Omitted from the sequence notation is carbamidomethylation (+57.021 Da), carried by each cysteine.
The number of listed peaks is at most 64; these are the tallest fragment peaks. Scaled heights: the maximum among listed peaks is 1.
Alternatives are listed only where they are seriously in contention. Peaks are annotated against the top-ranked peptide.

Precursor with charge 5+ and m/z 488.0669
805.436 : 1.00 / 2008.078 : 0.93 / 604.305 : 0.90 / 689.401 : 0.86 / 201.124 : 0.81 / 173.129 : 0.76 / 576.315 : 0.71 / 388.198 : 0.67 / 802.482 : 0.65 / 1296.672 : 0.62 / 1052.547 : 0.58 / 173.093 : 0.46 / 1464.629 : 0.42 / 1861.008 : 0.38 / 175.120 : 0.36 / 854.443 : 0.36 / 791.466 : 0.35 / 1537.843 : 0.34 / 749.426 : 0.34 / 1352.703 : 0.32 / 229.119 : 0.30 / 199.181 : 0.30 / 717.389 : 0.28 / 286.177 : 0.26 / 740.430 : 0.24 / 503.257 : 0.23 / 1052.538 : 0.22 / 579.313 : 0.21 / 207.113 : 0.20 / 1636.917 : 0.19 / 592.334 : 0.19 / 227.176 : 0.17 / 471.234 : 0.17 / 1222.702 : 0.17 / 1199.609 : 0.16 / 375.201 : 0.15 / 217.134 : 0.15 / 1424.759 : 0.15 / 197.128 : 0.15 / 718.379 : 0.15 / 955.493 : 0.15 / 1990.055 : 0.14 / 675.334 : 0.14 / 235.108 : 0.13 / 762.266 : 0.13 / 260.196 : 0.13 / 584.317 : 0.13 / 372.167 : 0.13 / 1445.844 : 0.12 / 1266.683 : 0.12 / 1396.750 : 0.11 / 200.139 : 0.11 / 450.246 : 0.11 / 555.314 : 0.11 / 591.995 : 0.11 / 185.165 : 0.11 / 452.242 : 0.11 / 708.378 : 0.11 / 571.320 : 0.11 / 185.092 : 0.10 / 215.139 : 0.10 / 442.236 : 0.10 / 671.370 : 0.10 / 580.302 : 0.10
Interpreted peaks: 175.120 [y(1) +R], 375.201 [y(3) +AE], 503.257 [y(4) +Q], 604.305 [y(5) +T], 717.389 [y(6) +I], 854.443 [y(7) +H], 955.493 [y(8) +T], 1052.547 [y(9) +P], 1199.609 [y(10) +F], 1296.672 [y(11) +P], 1424.759 [y(12) +K], 1537.843 [y(13) +L], 1636.917 [y(14) +V], 591.995 [y(15)^3+ +H], 1861.008 [y(16) +S], 2008.078 [y(17) +F], 229.119 [b(2) +VE], 1990.055 [y(17)-18], 201.124 [a(2)], 372.167 [int. FSH], 471.234 [int. VFSH], 592.334 [y(15)^3+ 13C]
Candidates:
  VETVFSHVLKPFPTHITQAER, 0.99
PTMs: none
Formula: C112H174N30O31
Mass error: +0.8 ppm
Matched intensity: 41%
Protein match: Dolichyl-diphosphooligosaccharide--protein glycosyltransferase subunit 1 (rpn1, Q8AYB9)
Residues: 122-142
Measured neutral mass: 2435.298 Da
Residues the ladder does not order: V1-E2, T3-V4, A19-E20

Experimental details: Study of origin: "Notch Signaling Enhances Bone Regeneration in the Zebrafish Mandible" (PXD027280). The sample was taken from Danio rerio. Sample conditions: material: regenerating mandible tissue. Proteins were cut into peptides with trypsin. Instrument used: Q Exactive HF. Note that fragments of known charge are reported as if singly charged.